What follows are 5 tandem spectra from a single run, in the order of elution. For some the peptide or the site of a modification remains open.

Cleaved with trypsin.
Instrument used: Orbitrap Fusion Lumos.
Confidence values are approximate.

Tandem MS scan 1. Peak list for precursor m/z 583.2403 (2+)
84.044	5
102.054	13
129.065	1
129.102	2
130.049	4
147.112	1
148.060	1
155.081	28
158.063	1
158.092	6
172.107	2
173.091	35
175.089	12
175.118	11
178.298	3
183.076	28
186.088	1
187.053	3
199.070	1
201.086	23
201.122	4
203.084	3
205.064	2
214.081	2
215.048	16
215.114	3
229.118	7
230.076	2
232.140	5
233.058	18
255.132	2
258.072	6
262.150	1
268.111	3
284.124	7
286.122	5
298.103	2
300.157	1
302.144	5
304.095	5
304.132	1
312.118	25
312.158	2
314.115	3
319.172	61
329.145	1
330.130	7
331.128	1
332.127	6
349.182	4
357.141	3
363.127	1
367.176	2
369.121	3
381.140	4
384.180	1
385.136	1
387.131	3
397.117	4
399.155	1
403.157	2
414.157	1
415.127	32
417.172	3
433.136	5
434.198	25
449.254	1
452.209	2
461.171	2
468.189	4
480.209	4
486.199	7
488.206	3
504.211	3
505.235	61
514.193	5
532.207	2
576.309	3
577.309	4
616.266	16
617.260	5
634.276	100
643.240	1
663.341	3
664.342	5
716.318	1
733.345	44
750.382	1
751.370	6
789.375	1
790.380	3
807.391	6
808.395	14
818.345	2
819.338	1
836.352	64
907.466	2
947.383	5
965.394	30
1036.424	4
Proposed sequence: EAECVEADSGR
Match confidence: 99%
Precursor mass error: -4.9 ppm
Matched peaks:
ion	m/z
y1	175.118
y2	232.140
y3	319.172
y4	434.198
y5	505.235
y6	634.276
y7	733.345
y7(2+)	367.176
y8	836.352
y9	965.394
y10	1036.424
b2	201.086
b3	330.130
b4	433.136
b5	532.207
y1-NH3	158.092
y2-NH3	215.114
y3-NH3	302.144
y4-NH3	417.172
y5-NH3	488.206
y6-H2O	616.266
y7-NH3	716.318
y8-H2O	818.345
y9-H2O	947.383
b2-H2O	183.076
b3-H2O	312.118
b4-H2O	415.127
b5-H2O	514.193
b6-H2O	643.240
a1	102.054
a2	173.091
a5	504.211
int(CV-CO)	175.089
int(VE-CO)	201.122
int(CV)	203.084
int(EC-CO)	205.064
int(EC-H2O)	215.048
int(VE)	229.118
int(EC)	233.058
int(AEC)	304.095
int(ECV-H2O)	314.115
int(ECV)	332.127
int(ECVE)	461.171
imm E-H2O	84.044

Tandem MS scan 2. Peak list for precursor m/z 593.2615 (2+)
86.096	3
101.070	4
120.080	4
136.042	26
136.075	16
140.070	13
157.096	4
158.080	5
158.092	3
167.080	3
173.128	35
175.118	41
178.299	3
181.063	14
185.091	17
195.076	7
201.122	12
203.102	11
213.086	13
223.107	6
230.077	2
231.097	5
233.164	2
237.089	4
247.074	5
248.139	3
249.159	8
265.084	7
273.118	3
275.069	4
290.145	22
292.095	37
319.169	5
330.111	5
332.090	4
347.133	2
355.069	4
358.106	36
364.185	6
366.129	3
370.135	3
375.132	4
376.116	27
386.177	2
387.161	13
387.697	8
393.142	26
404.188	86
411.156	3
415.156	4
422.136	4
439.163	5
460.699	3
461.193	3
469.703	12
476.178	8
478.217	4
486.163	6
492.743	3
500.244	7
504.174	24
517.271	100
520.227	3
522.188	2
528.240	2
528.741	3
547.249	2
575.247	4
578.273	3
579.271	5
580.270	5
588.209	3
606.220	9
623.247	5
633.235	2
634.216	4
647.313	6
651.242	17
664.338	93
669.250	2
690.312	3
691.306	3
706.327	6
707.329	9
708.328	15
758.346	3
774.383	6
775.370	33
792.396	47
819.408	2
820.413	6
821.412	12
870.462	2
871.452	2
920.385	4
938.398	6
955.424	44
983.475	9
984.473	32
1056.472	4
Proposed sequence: ETM(diox)QFLNDR
Match confidence: 90%
Precursor mass error: -4.0 ppm
Matched peaks:
ion	m/z
y1	175.118
y2	290.145
y3	404.188
y4	517.271
y5	664.338
y6	792.396
y7	955.424
y7(2+)	478.217
y8	1056.472
y8(2+)	528.741
b2	231.097
b4	522.188
b5	669.250
y1-NH3	158.092
y2-NH3	273.118
y3-H2O	386.177
y3-NH3	387.161
y4-NH3	500.244
y5-NH3	647.313
y6-H2O	774.383
y6-NH3	775.370
y6-H2O(2+)	387.697
y7-NH3	938.398
y7-NH3(2+)	469.703
y8-NH3(2+)	520.227
b2-H2O	213.086
b3-H2O	376.116
b4-H2O	504.174
b5-H2O	651.242
a2	203.102
a3	366.129
int(ND)	230.077
int(TM(diox)-CO)	237.089
int(TM(diox)-H2O)	247.074
int(TM(diox))	265.084
int(M(diox)Q)	292.095
int(TM(diox)Q-H2O)	375.132
int(TM(diox)Q)	393.142
int(M(diox)QF)	439.163
imm L/I	86.096
imm Q	101.070
imm F	120.080

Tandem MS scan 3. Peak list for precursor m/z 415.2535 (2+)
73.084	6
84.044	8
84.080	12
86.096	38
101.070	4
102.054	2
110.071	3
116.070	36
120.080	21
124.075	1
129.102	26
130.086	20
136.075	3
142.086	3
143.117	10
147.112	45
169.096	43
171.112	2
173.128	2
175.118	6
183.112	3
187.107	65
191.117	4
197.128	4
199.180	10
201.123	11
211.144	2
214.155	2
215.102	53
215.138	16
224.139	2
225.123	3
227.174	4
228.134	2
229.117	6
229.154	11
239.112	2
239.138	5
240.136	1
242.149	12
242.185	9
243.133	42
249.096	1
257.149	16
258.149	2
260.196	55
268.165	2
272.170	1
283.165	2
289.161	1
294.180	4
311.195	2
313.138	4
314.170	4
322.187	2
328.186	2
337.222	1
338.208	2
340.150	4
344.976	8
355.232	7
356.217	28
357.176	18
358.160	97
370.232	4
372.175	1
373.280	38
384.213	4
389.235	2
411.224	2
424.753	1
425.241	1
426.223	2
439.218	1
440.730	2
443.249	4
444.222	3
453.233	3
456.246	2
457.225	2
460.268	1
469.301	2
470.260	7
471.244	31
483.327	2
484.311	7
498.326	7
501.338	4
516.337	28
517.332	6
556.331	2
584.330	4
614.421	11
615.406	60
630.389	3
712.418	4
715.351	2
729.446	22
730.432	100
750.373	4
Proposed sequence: E(me)ALELLK
Match confidence: 80%
Could also be: anything else - 20%
Matched peaks:
ion	m/z
y1	147.112
y2	260.196
y3	373.280
y5	615.406
b2	215.102
b3	328.186
b4	457.225
y1-H2O	129.102
y1-NH3	130.086
y2-H2O	242.185
y4-H2O	484.311
b4-H2O	439.218
a1	116.070
a2	187.107
int(ALE)	314.170
int(LEL-H2O)	338.208
int(LEL)	356.217
int(LELL)	469.301
imm E-H2O	84.044
imm K-NH3	84.080
imm L/I	86.096
imm E	102.054

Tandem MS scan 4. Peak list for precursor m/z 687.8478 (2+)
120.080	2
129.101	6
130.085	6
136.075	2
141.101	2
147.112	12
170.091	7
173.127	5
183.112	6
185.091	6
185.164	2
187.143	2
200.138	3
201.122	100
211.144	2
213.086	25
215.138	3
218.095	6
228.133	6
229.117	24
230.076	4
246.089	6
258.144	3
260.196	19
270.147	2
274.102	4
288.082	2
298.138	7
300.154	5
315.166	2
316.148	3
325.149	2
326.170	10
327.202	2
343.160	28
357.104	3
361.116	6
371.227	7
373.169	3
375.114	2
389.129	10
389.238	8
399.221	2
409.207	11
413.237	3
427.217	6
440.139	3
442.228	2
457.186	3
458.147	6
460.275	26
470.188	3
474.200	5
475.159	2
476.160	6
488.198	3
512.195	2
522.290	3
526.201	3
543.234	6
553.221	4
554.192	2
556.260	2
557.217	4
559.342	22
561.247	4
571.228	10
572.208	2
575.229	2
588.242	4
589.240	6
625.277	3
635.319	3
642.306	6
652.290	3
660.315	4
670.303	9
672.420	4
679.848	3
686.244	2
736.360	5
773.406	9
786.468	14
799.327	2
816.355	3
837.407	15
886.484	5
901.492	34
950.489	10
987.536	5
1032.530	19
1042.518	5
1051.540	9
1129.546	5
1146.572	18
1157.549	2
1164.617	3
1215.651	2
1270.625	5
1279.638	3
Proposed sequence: VENMENVLGELK
Match confidence: 50%
Could also be: VEMNENVLGELK - 20%; anything else - 30%
These differ by one swap of neighbours.
Matched peaks (first sequence):
ion	m/z
y1	147.112
y2	260.196
y3	389.238
y5	559.342
y8	901.492
y9	1032.530
y10	1146.572
b2	229.117
b3	343.160
b4	474.200
b7	816.355
y1-H2O	129.101
y1-NH3	130.085
y3-H2O	371.227
y10-NH3	1129.546
b3-H2O	325.149
b7-NH3	799.327
a2	201.122
a3	315.166
int(NM-CO)	218.095
int(NM)	246.089
int(LGE)	300.154
int(NVL)	327.202
int(VLGE)	399.221
int(LGEL)	413.237

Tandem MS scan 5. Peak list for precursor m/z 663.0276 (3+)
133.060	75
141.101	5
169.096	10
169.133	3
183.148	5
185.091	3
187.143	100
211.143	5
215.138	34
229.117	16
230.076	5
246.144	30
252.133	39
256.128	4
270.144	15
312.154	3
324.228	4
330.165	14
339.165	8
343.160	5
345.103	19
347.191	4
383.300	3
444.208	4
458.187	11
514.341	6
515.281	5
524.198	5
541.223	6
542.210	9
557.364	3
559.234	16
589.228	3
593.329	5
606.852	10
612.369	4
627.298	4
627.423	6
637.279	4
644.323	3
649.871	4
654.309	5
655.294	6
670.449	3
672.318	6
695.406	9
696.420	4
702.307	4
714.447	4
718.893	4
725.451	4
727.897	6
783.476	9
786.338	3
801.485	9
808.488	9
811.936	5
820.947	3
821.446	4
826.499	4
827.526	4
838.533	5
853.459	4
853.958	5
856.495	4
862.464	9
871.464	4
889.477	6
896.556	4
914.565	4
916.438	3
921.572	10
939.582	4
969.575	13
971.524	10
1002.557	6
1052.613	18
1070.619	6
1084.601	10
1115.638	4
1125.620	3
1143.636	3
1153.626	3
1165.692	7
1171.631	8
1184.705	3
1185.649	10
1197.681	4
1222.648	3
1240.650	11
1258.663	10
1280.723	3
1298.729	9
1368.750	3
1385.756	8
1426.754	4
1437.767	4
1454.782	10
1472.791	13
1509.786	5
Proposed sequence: TLDNDIMLIKLSSPVTLN
Match confidence: 99%
Precursor mass error: -4.9 ppm
Cleavage: one end was not made by the enzyme
Matched peaks:
ion	m/z
y1	133.060
y2	246.144
y3	347.191
b2	215.138
b3	330.165
b4	444.208
b5	559.234
b6	672.318
b8	916.438
b15(2+)	820.947
b16(2+)	871.464
y2-NH3	229.117
y12-NH3	1298.729
y12-NH3(2+)	649.871
b3-H2O	312.154
b5-H2O	541.223
b5-NH3	542.210
b6-H2O	654.309
b6-NH3	655.294
b7-NH3	786.338
b13-H2O	1426.754
b15-H2O(2+)	811.936
b16-H2O(2+)	862.464
a2	187.143
a6	644.323
int(SP)	185.091
int(DN)	230.076
int(LDN)	343.160
int(DND)	345.103
int(LDND)	458.187
b15(2+) iso1	821.446